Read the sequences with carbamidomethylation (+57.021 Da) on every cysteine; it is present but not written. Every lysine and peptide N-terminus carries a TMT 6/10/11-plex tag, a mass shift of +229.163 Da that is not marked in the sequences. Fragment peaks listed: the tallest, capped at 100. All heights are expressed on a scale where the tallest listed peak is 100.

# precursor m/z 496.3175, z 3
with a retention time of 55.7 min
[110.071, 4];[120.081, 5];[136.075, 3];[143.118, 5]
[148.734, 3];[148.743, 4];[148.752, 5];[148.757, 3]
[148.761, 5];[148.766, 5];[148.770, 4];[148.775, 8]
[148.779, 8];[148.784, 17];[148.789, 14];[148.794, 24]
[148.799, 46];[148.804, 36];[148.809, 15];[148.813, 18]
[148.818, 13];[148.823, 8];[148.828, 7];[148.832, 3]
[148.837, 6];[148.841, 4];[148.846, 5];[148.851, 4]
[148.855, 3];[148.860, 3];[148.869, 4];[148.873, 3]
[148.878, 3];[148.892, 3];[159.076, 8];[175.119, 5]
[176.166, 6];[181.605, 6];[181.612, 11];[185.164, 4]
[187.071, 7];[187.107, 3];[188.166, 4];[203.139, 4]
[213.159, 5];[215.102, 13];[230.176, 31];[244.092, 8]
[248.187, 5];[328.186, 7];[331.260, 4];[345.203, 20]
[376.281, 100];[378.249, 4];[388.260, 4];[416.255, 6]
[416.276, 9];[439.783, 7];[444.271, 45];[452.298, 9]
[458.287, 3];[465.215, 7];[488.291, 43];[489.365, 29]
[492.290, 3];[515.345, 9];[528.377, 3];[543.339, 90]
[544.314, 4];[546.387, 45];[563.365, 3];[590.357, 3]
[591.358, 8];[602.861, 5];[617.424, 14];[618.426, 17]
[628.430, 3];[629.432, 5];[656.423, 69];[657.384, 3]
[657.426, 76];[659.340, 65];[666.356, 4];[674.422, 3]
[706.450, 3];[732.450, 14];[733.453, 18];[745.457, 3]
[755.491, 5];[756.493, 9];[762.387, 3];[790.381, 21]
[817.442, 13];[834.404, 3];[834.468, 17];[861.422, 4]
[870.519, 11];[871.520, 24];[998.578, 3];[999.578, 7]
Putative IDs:
- DVVLVDAGLK: very high
Molecular formula: C62[13C]8H121N13[15N]2O19; Calculated monoisotopic mass: 1485.9172 Da; Precursor error: +9.0 ppm; Matched intensity: 36%; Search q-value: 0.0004; Observed mass: 1485.931 Da; Residues the ladder does not order: none
Peak assignments: 345.203 = b1; 376.281 = y1; 416.276 = a2; 444.271 = b2; 489.365 = y2; 515.345 = a3; 528.377 = y3-H2O; 543.339 = b3; 546.387 = y3; 563.365 = y9-NH3++; 617.424 = y4; 628.430 = a4; 656.423 = b4; 732.450 = y5; 755.491 = b5; 870.519 = b6; 998.578 = b8

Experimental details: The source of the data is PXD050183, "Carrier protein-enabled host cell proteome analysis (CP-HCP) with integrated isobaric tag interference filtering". Sample organism: Escherichia coli. DH5-alpha E. coli grown in LB, lysed, trypsin-digested, TMT-labelled and multiplexed with varying carrier proteome and BSA; analysed on Orbitrap Fusion by data-dependent MS2 or SPS-MS3 with real-time search. Recorded for this sample: strain: DH5-alpha; material: cell lysate digest; medium: LB broth. Proteins were proteolysed with trypsin. The peptide ions were fragmented by HCD; the mass spectrometer was Orbitrap Fusion.